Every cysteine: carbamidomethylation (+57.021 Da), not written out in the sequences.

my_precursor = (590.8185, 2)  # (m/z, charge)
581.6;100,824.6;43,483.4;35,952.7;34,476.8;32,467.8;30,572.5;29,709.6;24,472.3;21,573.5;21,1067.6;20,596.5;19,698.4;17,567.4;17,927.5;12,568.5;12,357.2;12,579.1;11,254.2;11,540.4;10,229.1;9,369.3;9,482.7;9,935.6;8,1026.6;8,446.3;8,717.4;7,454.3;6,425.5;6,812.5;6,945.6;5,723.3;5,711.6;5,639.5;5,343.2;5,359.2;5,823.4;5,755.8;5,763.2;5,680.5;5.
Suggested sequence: IDQDIINDVK[Label:13C(6)15N(2)] (near certain)
Modifications: a heavy SILAC label on K10
Molecular formula: C44[13C]6H85N11[15N]2O19
Error: -0.2 ppm
Bond coverage: 9 of 9
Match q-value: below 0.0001
Protein match: Glutamine--fructose-6-phosphate aminotransferase [isomerizing] (glmS, P64227)
Location: 280-289
Species: Staphylococcus aureus
Peak annotations: 581.6 (parent-H2O 2+), 824.6 (y(7)), 483.4 (y(4)), 952.7 (y(8)), 476.8 (y(8) 2+), 467.8 (y(8)-H2O 2+), 709.6 (y(6)), 472.3 (b(4)), 1067.6 (y(9)), 596.5 (y(5)), 698.4 (b(6)), 567.4 (b(5)-H2O), 927.5 (b(8)), 357.2 (b(3)), 254.2 (y(2)), 229.1 (b(2)), 369.3 (y(3)), 935.6 (y(8)-NH3), 1026.6 (b(9)), 454.3 (b(4)-H2O), 812.5 (b(7)), 680.5 (b(6)-H2O)

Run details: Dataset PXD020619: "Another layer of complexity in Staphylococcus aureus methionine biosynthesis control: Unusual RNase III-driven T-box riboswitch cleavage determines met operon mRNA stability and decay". The sample was sourced from Staphylococcus aureus subsp. aureus str. Newman. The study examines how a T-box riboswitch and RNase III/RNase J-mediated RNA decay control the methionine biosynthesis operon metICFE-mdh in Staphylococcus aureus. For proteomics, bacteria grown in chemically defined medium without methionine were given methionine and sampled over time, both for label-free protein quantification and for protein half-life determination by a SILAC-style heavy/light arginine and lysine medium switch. The sample: strain: Newman; material: cells; medium: chemically defined medium without methionine; treatment: methionine addition after methionine deprivation; dose: 10 mM methionine. Proteins were proteolysed with trypsin. Expect fragment mass errors of up to 0.5 m/z.